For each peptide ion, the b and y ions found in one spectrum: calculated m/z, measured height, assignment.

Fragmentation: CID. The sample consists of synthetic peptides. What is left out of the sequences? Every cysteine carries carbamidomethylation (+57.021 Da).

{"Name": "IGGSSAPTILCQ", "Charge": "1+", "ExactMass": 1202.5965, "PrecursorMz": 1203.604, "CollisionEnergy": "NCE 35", "data": [[420.191, 3, "y3+"], [473.235, 2, "b6+"], [533.275, 2, "y4+"], [634.323, 4, "y5+"], [671.336, 4, "b8+"], [731.376, 100, "y6+"], [784.420, 18, "b9+"], [802.413, 15, "y7+"], [889.445, 5, "y8+"], [897.504, 11, "b10+"], [976.477, 2, "y9+"], [1033.498, 8, "y10+"], [1057.535, 12, "b11+"], [1090.520, 2, "y11+"]]}

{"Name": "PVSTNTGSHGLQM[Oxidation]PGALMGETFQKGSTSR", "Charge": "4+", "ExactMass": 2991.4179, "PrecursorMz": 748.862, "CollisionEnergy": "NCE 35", "data": [[469.720, 1, "b10++"], [506.265, 3, "y9++"], [507.252, 3, "y5+"], [526.262, 1, "b11++"], [556.279, 4, "y16+++"], [590.291, 3, "b12++"], [599.297, 3, "y11++"], [605.291, 2, "y17+++"], [635.347, 3, "y6+"], [647.977, 2, "y18+++"], [657.320, 1, "b7+"], [663.809, 6, "b13++"], [664.817, 3, "y12++"], [685.671, 3, "y19+++"], [704.679, 2, "y20+++"], [712.335, 2, "b14++"], [721.359, 4, "y13++"], [763.406, 2, "y7+"], [776.365, 2, "b16++"], [785.388, 3, "y15++"], [798.383, 4, "y23+++"], [832.065, 7, "y24+++"], [833.914, 29, "y16++"], [848.405, 2, "b25+++"], [870.080, 8, "y25+++"], [877.416, 1, "b26+++"], [881.411, 1, "b9+"], [898.427, 2, "b18++"], [903.762, 9, "y26+++"], [907.432, 7, "y17++"], [910.474, 3, "y8+"], [926.938, 13, "b19++"], [932.773, 100, "y27+++"], [938.433, 2, "b10+"], [940.109, 1, "b28+++"], [965.796, 8, "y28+++"], [971.461, 3, "y18++"], [991.459, 2, "b20++"], [1011.522, 1, "y9+"], [1028.004, 2, "y19++"], [1051.517, 2, "b11+"], [1056.514, 5, "y20++"], [1179.575, 1, "b12+"], [1197.586, 3, "y11+"]]}

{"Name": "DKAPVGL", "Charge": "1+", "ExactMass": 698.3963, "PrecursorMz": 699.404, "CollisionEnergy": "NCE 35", "data": [[244.129, 2, "b2+"], [288.192, 2, "y3+"], [315.166, 5, "b3+"], [385.245, 100, "y4+"], [412.219, 1, "b4+"], [456.282, 39, "y5+"], [511.287, 18, "b5+"], [568.309, 11, "b6+"], [584.377, 9, "y6+"]]}

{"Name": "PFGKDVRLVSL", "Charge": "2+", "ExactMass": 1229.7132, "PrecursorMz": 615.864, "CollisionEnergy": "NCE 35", "data": [[219.134, 9, "y2+"], [245.128, 19, "b2+"], [302.150, 10, "b3+"], [400.724, 4, "b7++"], [401.245, 1, "y7++"], [430.245, 13, "b4+"], [431.286, 4, "y4+"], [457.266, 13, "b8++"], [465.293, 4, "y8++"], [493.803, 31, "y9++"], [506.801, 100, "b9++"], [545.272, 23, "b5+"], [550.317, 80, "b10++"], [567.338, 60, "y10++"], [587.388, 24, "y5+"], [644.340, 6, "b6+"], [686.456, 75, "y6+"], [800.441, 6, "b7+"], [801.483, 57, "y7+"], [913.525, 4, "b8+"], [929.578, 9, "y8+"], [986.599, 74, "y9+"], [1012.594, 14, "b9+"], [1099.626, 4, "b10+"], [1133.668, 7, "y10+"]]}